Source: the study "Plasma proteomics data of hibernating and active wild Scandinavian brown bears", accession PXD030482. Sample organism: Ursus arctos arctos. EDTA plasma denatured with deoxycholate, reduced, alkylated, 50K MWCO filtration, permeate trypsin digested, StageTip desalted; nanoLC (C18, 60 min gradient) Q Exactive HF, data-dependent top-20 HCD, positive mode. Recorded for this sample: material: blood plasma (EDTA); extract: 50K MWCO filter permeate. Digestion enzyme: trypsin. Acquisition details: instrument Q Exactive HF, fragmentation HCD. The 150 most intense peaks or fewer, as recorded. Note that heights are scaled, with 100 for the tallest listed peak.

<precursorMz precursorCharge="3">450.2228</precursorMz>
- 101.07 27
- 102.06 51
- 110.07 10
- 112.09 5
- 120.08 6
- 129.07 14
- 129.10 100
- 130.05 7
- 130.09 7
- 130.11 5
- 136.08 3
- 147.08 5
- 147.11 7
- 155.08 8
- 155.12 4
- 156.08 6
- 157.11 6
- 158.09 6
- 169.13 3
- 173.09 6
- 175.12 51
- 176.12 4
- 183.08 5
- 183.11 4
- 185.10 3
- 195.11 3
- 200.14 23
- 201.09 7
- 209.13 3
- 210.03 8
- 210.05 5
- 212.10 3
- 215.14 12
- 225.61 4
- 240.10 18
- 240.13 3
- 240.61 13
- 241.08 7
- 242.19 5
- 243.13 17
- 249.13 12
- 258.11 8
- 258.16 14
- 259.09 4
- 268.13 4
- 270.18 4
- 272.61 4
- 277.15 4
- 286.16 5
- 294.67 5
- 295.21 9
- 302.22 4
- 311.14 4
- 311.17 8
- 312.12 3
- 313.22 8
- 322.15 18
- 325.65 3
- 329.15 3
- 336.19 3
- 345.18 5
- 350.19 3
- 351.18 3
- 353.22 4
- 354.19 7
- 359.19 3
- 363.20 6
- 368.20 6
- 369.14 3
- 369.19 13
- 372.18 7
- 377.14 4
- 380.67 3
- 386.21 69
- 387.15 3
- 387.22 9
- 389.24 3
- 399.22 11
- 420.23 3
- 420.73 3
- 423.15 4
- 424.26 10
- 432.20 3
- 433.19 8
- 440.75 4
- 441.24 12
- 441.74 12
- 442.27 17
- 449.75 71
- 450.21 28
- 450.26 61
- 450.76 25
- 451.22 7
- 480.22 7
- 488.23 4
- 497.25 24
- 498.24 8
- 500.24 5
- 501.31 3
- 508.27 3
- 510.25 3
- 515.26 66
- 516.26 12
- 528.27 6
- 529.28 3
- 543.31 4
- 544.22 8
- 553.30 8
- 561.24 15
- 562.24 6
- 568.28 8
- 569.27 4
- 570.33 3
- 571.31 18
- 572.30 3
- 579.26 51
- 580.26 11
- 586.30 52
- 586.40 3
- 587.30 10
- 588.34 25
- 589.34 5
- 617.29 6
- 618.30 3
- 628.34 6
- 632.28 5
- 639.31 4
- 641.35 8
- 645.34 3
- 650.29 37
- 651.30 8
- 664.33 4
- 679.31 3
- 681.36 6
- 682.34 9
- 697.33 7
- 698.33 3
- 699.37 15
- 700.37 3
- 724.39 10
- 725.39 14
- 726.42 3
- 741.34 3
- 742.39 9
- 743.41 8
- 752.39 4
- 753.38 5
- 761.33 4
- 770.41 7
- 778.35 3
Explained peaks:
175.12  y1 +R
322.15  y2 +M[+15.9949]
225.61  y3(2+) +Q
579.26  y4 +E
650.29  y5 +A
325.65  y5(2+)
778.35  y6 +Q
639.31  y10(2+)
200.14  b2 +AK
313.22  b3 +L
442.27  b4 +E
571.31  b5 +E
286.16  b5(2+)
699.37  b6 +Q
350.19  b6(2+)
770.41  b7 +A
157.11  y1-18
158.09  y1-17
258.16  y2-64
386.21  y3-64
433.19  y3-17
515.26  y4-64
561.24  y4-18
586.30  y5-64
632.28  y5-18
761.33  y6-17
380.67  y6-18(2+)
183.11  b2-17
295.21  b3-18
424.26  b4-18
553.30  b5-18
277.15  b5-18(2+)
681.36  b6-18
682.34  b6-17
752.39  b7-18
753.38  b7-17
543.31  a5
311.14  int. EQA-18
329.15  int. EQA
369.14  int. EEQ-18
372.18  int. LEE
387.15  int. EEQ
500.24  int. LEEQ
101.07  immonium Q
102.06  immonium E
112.09  immonium R-17
176.12  y1 isotope
387.22  y3-64 isotope
516.26  y4-64 isotope
580.26  y4 isotope
587.30  y5-64 isotope
651.30  y5 isotope
700.37  b6 isotope
Match: AKLEEQAEQM[+15.9949]R, probability 99%
Share of listed intensity explained: 46%; Backbone bonds with an ion: 10 of 10; Residues the ladder does not order: none